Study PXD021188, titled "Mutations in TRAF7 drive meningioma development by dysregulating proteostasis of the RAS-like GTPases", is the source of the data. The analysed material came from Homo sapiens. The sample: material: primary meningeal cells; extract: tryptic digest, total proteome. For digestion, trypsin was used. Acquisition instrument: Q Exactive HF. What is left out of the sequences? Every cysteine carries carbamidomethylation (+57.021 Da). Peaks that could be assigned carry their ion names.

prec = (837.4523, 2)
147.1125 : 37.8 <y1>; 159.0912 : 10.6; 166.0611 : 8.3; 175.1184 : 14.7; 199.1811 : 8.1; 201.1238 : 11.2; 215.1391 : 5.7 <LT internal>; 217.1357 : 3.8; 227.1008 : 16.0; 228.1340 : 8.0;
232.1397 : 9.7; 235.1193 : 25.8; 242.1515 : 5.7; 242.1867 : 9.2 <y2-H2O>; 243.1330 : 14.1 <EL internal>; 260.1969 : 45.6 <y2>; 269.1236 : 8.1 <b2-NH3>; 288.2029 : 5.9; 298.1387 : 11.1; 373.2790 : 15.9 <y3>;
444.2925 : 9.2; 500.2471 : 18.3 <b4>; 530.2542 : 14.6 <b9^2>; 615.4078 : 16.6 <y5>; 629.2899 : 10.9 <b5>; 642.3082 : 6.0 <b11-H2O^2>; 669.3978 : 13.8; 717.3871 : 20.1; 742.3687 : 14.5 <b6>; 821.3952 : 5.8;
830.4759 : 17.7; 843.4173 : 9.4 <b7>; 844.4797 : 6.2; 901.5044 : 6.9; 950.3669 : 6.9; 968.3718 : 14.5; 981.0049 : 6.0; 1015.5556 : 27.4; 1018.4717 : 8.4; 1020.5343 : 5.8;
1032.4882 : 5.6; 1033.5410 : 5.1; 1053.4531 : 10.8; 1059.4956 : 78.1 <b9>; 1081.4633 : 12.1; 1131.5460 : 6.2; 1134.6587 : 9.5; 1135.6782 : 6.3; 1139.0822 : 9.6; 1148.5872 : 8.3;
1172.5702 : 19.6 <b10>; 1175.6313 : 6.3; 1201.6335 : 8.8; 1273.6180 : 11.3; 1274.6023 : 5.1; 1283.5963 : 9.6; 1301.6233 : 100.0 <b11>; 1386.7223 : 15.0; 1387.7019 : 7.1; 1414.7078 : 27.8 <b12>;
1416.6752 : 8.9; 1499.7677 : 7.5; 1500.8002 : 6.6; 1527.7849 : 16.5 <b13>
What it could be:
1. ERVDELTTDLEILK (98%)
PTMs: none
Molecular formula: C72H124N18O27
Monoisotopic mass: 1672.8883 Da
Intensity explained: 51%
Backbone bonds with an ion: 9 of 13
Protein: Dynactin subunit 1 (DCTN1, Q14203)
Residues: 330-343
Taxon: Homo sapiens
Neutral mass: 1672.890 Da
Order taken from the database: E1-D4, T8-D9